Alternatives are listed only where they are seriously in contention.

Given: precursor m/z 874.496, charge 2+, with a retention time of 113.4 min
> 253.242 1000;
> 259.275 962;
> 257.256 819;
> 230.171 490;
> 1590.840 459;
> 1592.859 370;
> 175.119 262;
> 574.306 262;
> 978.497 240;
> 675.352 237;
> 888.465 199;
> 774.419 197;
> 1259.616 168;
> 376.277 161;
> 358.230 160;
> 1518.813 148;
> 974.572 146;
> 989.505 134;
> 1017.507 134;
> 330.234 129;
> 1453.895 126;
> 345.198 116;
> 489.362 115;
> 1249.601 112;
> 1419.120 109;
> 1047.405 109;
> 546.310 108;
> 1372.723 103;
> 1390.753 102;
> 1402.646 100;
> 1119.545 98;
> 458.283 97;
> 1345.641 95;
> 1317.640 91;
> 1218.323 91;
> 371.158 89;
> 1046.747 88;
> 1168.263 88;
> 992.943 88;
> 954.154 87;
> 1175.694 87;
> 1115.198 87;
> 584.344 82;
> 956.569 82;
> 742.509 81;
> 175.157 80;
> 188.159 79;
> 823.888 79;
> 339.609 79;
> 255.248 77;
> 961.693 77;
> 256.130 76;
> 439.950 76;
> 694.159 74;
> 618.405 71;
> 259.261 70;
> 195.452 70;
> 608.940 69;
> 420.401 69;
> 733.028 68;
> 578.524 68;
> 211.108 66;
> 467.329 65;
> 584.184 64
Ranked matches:
#1 (tmt)-QSETVNELELK(tmt) [near certain, 99%]
Monoisotopic mass: 1746.9769 Da; Intensity explained: 25%; Bonds covered: 9 of 10; Source protein: Uncharacterized protein (MGAL_10B018132, A0A8B6GAU2); Protein positions: 423-433; Protein's organism: Mytilus galloprovincialis; Order taken from the database: S2-E3
Ion assignments: 230.171: whole tag | 330.234: a1 | 358.230: b1 | 376.277: y1 | 489.362: y2 | 546.310: a3 | 574.306: b3 | 618.405: y3 | 675.352: b4 | 774.419: b5 | 888.465: b6 | 956.569: y6-H2O | 974.572: y6 | 1017.507: b7 | 1372.723: b10

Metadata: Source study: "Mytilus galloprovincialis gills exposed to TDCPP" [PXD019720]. Taxonomy: Mytilus galloprovincialis. The protein sample was treated with trypsin for digestion. Note that the instrument was LTQ Orbitrap Elite.